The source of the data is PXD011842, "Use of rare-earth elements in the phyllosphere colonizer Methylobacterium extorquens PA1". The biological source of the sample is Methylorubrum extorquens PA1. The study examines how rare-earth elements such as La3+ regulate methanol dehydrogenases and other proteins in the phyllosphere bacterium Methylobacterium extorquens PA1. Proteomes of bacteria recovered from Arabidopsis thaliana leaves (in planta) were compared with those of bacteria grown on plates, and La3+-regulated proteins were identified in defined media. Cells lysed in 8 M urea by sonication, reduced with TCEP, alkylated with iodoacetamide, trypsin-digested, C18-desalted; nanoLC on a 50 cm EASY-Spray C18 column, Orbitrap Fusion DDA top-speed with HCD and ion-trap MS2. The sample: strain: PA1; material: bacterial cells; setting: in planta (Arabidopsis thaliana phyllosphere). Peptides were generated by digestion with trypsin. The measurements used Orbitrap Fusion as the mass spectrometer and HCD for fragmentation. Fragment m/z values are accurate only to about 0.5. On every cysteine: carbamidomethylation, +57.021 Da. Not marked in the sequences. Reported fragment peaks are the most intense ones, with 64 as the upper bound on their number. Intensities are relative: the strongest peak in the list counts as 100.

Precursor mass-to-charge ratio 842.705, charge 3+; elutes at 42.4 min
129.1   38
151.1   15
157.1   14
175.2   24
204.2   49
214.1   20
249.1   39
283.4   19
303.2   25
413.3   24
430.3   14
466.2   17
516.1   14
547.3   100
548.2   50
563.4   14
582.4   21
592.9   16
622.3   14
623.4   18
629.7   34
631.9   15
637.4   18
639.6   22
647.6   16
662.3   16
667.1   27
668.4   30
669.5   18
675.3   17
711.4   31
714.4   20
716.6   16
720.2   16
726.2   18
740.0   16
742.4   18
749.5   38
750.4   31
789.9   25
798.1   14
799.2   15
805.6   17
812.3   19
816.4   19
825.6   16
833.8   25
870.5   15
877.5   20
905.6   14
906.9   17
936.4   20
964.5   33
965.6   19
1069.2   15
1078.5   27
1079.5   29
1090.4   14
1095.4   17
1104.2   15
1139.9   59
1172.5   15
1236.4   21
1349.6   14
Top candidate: TM(ox)AAGEHPYGCTGVNSQSDPFVGK, probability 99%
Modified residues: oxidation on M2
Intensity explained: 41%
Bond coverage: 13 of 23
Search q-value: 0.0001
Measured neutral mass: 2525.093 Da
Stretches of unproven order: T1-M2, A4-H7, P8-C11, T12-G13, P20-F21, G23-K24
Assignments: y1-H2O (129.1), y2 (204.2), b2 (249.1), y3 (303.2), y5 (547.3), y6 (662.3), y13 2+ (668.4), b13 2+ (675.3), b7 (714.4), y7 (749.5), b16-H2O 2+ (816.4), b16 2+ (825.6), y8 (877.5), y17 2+ (906.9), y9 (964.5), y9 isotope (965.6), y10 (1078.5), y21 2+ (1104.2), y22 2+ (1139.9), b13 (1349.6)